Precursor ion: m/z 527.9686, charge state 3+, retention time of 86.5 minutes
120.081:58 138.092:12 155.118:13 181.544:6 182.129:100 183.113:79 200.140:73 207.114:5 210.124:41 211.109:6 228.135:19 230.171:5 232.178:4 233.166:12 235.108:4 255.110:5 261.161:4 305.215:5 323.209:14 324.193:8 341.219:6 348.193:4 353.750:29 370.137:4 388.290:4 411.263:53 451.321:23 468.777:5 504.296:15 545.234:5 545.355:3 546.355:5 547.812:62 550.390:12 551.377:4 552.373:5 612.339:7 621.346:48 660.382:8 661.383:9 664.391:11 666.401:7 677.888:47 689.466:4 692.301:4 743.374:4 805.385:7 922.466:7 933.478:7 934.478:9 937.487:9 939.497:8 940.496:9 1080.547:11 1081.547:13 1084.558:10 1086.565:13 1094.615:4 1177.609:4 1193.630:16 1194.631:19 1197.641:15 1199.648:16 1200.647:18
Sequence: QVLFSADDRVK[+304.2071], probability 0.99
PTMs: a TMTpro tag on K11 | Formula: C64[13C]7H117N17[15N]2O21 | Monoisotopic mass: 1580.8847 Da | Cleavages seen: 9 of 10 | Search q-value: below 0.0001 | Protein match: Fructose-bisphosphate aldolase C (Aldoc, P05063) | Location: 61-71
Fragment assignments: 120.081: Imm-F, 200.140: a2, 207.114: internal-FS-CO, 210.124: b2-H2O, 211.109: b2-NH3, 228.135: b2, 233.166: internal-LF-CO, 235.108: internal-FS, 261.161: internal-LF, 305.215: tag ion, 323.209: b3-H2O, 324.193: b3-NH3, 341.219: b3, 348.193: internal-LFS, 353.750: y3^2, 411.263: y4^2, 451.321: y1, 468.777: y5^2, 504.296: y6^2, 547.812: y7^2, 550.390: y2, 612.339: y8-H2O^2, 621.346: y8^2, 677.888: y9^2, 689.466: y3-NH3, 743.374: b7-H2O, 1094.615: y7

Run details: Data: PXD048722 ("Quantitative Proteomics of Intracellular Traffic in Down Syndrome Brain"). This one is from Mus musculus. Cortex synaptic (Triton-insoluble) fraction; urea/thiourea extraction, barocycler trypsin digestion, TMTpro 16plex labelling, high-pH reversed-phase fractionation with concatenation; nanoLC C18 on Orbitrap Eclipse with FAIMS (CV -45/-60/-75), HCD MS2. Experimental condition: strain: Ts65Dn x B6C3F1 offspring; material: cerebral cortex synaptic fraction; extract: Triton-insoluble synaptic fraction. The protein sample was treated with trypsin for digestion.